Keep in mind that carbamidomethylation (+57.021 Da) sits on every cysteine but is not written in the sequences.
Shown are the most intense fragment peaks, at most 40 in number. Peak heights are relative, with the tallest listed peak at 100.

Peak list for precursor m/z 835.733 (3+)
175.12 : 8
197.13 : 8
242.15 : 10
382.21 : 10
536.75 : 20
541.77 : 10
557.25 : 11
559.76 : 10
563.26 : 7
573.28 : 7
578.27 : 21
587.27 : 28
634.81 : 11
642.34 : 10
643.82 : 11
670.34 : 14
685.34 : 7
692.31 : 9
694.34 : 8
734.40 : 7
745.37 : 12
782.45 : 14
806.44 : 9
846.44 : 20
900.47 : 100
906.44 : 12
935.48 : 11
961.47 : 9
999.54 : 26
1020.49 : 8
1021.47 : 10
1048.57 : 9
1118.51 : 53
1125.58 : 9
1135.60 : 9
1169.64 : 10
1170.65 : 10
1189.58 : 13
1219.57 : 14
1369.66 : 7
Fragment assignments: 563.26 is y5, 692.31 is y6 +E, 906.44 is y8 +TI, 1021.47 is y9 +D, 1118.51 is y10 +P, 559.76 is y10^2, 1219.57 is y11 +T, 670.34 is b5, 536.75 is b8^2 +ELC, 587.27 is b9^2 +T, 643.82 is b10^2 +L, 694.34 is b11^2 +T, 578.27 is b9-18^2, 634.81 is b10-18^2, 1369.66 is b11-18, 685.34 is b11-18^2, 642.34 is a5
Peptide candidates:
  HYNRVELCTLTPDTIEDDSVK (90%)
Formula: C106H169N29O39S | Monoisotopic mass: 2504.1853 Da | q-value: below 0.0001 | Precursor neutral mass: 2504.177 Da | Stretches of unproven order: H1-V5, E6-C8, T14-I15, D17-K21

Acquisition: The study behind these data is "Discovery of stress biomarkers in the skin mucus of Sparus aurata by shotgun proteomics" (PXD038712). This one is from Sparus aurata. Experimental condition: material: skin mucus; treatment: hypoxia. Proteolytic enzyme: trypsin. The mass spectrometer was Q Exactive.